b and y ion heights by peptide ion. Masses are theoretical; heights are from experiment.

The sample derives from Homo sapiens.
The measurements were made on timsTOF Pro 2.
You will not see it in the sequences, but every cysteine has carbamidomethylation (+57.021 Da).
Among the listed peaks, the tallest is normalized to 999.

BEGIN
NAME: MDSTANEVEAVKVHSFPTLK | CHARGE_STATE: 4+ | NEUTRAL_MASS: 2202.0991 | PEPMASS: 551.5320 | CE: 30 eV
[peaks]
picco 1226.726: 63 y11; picco 1155.688: 247 y10; picco 1056.620: 270 y9; picco 935.507: 442 y17^2+; picco 928.525: 563 y8
picco 884.983: 367 y16^2+; picco 849.465: 494 y15^2+; picco 829.457: 546 y7; picco 792.443: 574 y14^2+; picco 749.277: 540 b7
picco 727.922: 746 y13^2+; picco 692.398: 413 y6; picco 678.388: 855 y12^2+; picco 620.234: 270 b6; picco 613.866: 517 y11^2+
picco 605.366: 511 y5; picco 578.348: 999 y10^2+; picco 528.814: 655 y9^2+; picco 506.192: 287 b5; picco 458.297: 477 y4
END

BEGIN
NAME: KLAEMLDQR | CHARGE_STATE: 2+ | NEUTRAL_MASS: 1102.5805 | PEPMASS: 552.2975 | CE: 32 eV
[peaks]
picco 975.493: 421 y8; picco 862.409: 841 y7; picco 801.417: 967 b7; picco 791.372: 431 y6; picco 662.329: 999 y5
picco 442.266: 778 b4; picco 303.178: 599 y2
END

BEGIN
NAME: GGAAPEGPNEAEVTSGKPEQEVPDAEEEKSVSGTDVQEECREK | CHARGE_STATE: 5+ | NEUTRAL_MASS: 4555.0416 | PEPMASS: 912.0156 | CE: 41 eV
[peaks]
picco 1424.629: 175 b16; picco 1403.120: 75 b28^2+; picco 1350.595: 425 y11; picco 1211.537: 358 y21^2+; picco 1080.459: 75 b12
picco 1077.499: 991 y8; picco 1005.458: 999 y17^2+; picco 978.431: 483 y7; picco 880.380: 641 b10; picco 850.372: 566 y6
picco 812.368: 849 y14^2+; picco 721.330: 300 y5; picco 719.317: 391 y12^2+; picco 540.241: 491 b7; picco 483.220: 391 b6
picco 354.177: 774 b5; picco 257.124: 333 b4
END

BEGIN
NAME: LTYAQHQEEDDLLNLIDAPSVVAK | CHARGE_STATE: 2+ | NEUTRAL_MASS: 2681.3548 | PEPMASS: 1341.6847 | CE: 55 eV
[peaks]
picco 1556.723: 760 b13; picco 1443.639: 82 b12; picco 1126.647: 944 y11; picco 971.458: 321 b8; picco 899.520: 825 y9
picco 786.436: 330 y8; picco 714.357: 293 b6; picco 671.409: 999 y7; picco 600.372: 82 y6; picco 577.298: 532 b5
picco 416.287: 806 y4
END